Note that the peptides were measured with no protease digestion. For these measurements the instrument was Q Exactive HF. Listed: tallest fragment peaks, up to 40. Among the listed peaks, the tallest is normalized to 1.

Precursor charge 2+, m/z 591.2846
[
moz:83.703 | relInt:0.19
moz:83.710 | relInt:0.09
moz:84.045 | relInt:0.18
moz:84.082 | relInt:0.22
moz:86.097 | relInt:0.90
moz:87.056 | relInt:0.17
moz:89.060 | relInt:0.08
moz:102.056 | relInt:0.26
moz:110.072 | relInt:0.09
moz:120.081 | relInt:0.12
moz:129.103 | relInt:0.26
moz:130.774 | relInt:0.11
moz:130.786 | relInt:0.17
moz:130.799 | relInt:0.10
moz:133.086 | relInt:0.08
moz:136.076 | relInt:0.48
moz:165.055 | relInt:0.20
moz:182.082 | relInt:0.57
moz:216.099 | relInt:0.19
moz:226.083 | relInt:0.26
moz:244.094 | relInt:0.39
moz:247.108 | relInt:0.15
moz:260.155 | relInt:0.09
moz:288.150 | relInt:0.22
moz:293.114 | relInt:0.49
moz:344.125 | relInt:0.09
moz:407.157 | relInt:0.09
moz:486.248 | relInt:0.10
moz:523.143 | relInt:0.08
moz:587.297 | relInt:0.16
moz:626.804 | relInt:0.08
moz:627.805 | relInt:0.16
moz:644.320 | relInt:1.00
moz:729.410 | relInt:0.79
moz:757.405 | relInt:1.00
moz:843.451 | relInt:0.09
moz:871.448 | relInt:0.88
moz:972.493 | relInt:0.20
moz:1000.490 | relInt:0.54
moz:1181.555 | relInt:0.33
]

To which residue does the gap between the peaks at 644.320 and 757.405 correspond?
For a gap of 113.085, the match is leucine or isoleucine (L/I), with residue mass 113.084.

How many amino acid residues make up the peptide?
The peptide has 10 residues.

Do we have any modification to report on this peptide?
Nope.

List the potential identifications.
RMPTTGINEY (prob. 99%)

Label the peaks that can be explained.
182.082 = y1, 288.150 = b2, 486.248 = b4, 587.297 = b5, 644.320 = b6, 757.405 = b7, 871.448 = b8, 1000.490 = b9, 293.114 = y2-H2O, 407.157 = y3-H2O, 260.155 = a2, 729.410 = a7, 843.451 = a8, 972.493 = a9, 216.099 = internal NE-CO, 226.083 = internal NE-H2O, 244.094 = internal NE, 84.045 = Imm-E-H2O, 86.097 = Imm-L/I, 87.056 = Imm-N, 102.056 = Imm-E, 136.076 = Imm-Y